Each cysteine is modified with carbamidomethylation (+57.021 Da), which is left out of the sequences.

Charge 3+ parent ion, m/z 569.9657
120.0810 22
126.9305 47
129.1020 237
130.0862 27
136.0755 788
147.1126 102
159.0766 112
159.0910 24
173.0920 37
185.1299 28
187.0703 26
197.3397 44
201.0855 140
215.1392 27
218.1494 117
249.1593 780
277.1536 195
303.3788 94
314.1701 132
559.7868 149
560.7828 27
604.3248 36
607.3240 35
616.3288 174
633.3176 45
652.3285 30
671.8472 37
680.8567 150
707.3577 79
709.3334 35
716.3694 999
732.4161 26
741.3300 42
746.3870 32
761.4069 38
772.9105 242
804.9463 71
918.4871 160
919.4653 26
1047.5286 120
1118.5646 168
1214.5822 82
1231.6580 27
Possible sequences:
1) YLAEIAEGEKKEEAK (high, 99%)
Chemical formula: C75H122N18O27; Monoisotopic mass: 1706.8727 Da; Precursor mass error: +1.5 ppm; Matched intensity: 88%; Backbone bonds with an ion: 11 of 14; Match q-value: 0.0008; Residues whose order the peaks leave open: G8-E9, K11-E13
Peak annotations: y1 (147.1126), y2 (218.1494), y5 (604.3248), y6 (732.4161), y8 (918.4871), y9 (1047.5286), y10 (1118.5646), y10 2+ (559.7868), y11 (1231.6580), y11 2+ (616.3288), y12 2+ (680.8567), y13 2+ (716.3694), y14 2+ (772.9105), b2 (277.1536), y1-H2O (129.1020), y1-NH3 (130.0862), y11-H2O 2+ (607.3240), y12-H2O 2+ (671.8472), y13-H2O 2+ (707.3577), a2 (249.1593), EG-CO internal (159.0766), AE-CO internal (173.0920), LA internal (185.1299), EG internal (187.0703), AE internal (201.0855), LAE internal (314.1701), imm. Y (136.0755)

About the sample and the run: The digestion used trypsin. How were the ions fragmented? By HCD.